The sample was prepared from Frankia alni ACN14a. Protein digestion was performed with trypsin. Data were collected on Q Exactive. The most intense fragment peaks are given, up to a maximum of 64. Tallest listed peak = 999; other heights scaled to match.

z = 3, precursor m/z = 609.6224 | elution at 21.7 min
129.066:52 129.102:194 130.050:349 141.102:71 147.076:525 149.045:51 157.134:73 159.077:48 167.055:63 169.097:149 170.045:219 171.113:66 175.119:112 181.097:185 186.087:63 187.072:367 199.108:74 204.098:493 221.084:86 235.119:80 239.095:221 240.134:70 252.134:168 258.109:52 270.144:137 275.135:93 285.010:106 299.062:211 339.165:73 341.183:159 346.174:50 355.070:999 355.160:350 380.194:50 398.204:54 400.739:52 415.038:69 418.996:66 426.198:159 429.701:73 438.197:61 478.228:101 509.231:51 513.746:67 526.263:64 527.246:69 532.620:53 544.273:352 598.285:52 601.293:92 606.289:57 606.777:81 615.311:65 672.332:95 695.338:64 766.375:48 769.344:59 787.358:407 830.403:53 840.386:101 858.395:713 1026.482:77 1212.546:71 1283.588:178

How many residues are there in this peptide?
Peptide length = 21 residues.

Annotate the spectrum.
147.08: y1, 204.10: y2, 275.14: y3, 346.17: y4, 615.31: y7, 544.27: b6, 601.29: b7, 672.33: b8, 787.36: b9, 858.40: b10, 429.70: b10++, 478.23: b11++, 1026.48: b12, 513.75: b12++, 1212.55: b14, 606.78: b14++, 1283.59: b15, 129.07: y1-H2O, 130.05: y1-NH3, 186.09: y2-H2O, 187.07: y2-NH3, 258.11: y3-NH3, 598.29: y7-NH3, 341.18: b4-NH3, 526.26: b6-H2O, 527.25: b6-NH3, 769.34: b9-H2O, 840.39: b10-H2O, 830.40: a10, 141.10: int(AP-CO), 159.08: int(AS), 169.10: int(AP), 171.11: int(PT-CO), 181.10: int(PT-H2O), 199.11: int(PT), 240.13: int(APA), 252.13: int(APT-H2O), 270.14: int(APT), 355.16: int(ADAP), 398.20: int(PTAAG), 426.20: int(PAADA)

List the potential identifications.
KAASADGADAPAADAPTAAGQ
Reliability: 99%

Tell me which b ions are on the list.
b6, b7, b8, b9, b10, b11, b12, b14 and b15.

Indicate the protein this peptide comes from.
Small ribosomal subunit protein bS16 (rpsP, Q0RDP2), residues 128 to 148.